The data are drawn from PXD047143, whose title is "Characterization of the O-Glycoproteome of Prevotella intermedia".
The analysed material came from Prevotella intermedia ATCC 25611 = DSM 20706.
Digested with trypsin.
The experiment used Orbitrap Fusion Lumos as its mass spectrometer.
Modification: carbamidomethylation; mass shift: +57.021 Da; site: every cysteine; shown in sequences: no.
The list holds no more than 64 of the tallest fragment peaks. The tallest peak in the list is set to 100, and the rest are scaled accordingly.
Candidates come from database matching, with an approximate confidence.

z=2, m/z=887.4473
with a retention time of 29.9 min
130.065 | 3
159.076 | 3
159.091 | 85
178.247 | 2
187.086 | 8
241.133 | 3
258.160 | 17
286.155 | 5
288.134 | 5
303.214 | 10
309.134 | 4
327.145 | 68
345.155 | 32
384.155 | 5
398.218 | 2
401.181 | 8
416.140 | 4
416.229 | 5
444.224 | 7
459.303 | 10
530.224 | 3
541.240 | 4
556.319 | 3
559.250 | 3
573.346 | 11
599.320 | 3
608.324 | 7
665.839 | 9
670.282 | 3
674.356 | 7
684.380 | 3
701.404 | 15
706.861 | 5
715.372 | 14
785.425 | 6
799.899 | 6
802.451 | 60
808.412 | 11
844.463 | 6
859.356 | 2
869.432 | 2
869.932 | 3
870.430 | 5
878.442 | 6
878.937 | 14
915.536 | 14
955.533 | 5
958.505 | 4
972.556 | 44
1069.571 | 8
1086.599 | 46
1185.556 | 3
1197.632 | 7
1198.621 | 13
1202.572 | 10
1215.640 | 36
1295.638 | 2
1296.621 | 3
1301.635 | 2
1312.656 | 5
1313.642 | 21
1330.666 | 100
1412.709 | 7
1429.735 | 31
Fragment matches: 303.214 y2+ | 459.303 y4+ | 573.346 y5+ | 701.404 y6+ | 802.451 y7+ | 915.536 y8+ | 972.556 y9+ | 1086.599 y10+ | 1215.640 y11+ | 608.324 y11++ | 1330.666 y12+ | 665.839 y12++ | 1429.735 y13+ | 715.372 y13++ | 808.412 y14++ | 159.076 b2+ | 345.155 b3+ | 444.224 b4+ | 559.250 b5+ | 859.356 b8+ | 556.319 y5-NH3+ | 684.380 y6-NH3+ | 785.425 y7-NH3+ | 955.533 y9-NH3+ | 1069.571 y10-NH3+ | 1197.632 y11-H2O+ | 1198.621 y11-NH3+ | 599.320 y11-H2O++ | 1312.656 y12-H2O+ | 1313.642 y12-NH3+ | 1412.709 y13-NH3+ | 706.861 y13-NH3++ | 799.899 y14-NH3++ | 327.145 b3-H2O+ | 541.240 b5-H2O+ | 670.282 b6-H2O+ | 416.229 a4+ | 878.442 p-H2O++ | 878.937 p-NH3++ | 258.160 internal WV-CO | 286.155 internal WV | 288.134 internal TW | 401.181 internal WVD | 416.140 internal DENG | 530.224 internal WVDE | 159.091 imm. W
Best candidate: GTWVDENGITQNGVRK
Est. probability: 0.99
Competing matches: none
Formula: C75H120N24O26
Theoretical neutral mass: 1772.8806 Da
Error: -0.3 ppm
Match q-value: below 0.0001
Protein match: Porin (CTI16_04470, A0AAJ3RJP7)
Taxon: Prevotella intermedia
Measured neutral mass: 1772.880 Da